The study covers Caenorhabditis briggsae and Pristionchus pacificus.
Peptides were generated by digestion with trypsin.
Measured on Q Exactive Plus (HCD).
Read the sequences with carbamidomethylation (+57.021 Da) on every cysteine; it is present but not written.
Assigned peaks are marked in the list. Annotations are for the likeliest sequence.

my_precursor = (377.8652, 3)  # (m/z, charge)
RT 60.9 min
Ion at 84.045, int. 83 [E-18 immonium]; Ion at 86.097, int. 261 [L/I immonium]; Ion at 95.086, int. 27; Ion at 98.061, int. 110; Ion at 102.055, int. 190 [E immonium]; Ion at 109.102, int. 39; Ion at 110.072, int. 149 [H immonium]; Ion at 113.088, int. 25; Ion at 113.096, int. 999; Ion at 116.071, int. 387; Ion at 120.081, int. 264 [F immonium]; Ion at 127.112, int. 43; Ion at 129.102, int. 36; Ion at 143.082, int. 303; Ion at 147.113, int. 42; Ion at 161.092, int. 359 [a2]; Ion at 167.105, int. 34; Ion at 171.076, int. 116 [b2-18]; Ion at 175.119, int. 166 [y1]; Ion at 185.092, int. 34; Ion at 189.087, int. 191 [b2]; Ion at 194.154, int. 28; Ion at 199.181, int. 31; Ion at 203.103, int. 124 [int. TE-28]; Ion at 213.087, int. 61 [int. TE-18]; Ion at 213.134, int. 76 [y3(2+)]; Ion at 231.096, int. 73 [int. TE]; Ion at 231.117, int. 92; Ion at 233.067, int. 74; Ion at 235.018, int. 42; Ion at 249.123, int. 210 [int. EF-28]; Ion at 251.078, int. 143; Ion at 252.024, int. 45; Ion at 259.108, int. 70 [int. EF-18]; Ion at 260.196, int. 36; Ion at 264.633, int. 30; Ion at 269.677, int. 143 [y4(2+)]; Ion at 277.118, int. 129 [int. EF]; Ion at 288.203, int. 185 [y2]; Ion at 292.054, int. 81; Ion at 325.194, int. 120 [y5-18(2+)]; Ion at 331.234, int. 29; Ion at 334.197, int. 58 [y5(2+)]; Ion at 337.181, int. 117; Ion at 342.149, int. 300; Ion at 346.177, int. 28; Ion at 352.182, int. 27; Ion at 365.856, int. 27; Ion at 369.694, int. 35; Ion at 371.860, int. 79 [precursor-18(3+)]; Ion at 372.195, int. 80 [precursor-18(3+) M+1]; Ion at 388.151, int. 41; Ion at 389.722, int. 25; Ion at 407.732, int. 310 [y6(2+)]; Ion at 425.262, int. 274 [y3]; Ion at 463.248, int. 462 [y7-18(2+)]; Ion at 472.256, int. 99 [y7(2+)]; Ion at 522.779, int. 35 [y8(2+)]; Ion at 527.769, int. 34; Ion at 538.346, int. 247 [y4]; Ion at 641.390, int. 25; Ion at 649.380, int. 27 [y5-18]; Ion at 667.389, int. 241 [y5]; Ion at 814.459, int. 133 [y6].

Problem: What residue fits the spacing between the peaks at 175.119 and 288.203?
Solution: Gap 113.084: leucine or isoleucine (L/I), residue mass 113.084.

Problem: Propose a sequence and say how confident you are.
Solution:
- STEFELHIR (99%)

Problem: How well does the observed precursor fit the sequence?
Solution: The error is +1.5 ppm, given a calculated m/z of 377.8646.

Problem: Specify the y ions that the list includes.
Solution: y1, y2, y3, y4, y5, y6, y7 and y8.

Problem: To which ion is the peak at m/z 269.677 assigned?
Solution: The ion observed at m/z 269.677 is y4(2+). It represents the last 4 residues (LHIR), charge 2+.

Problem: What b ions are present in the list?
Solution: b2.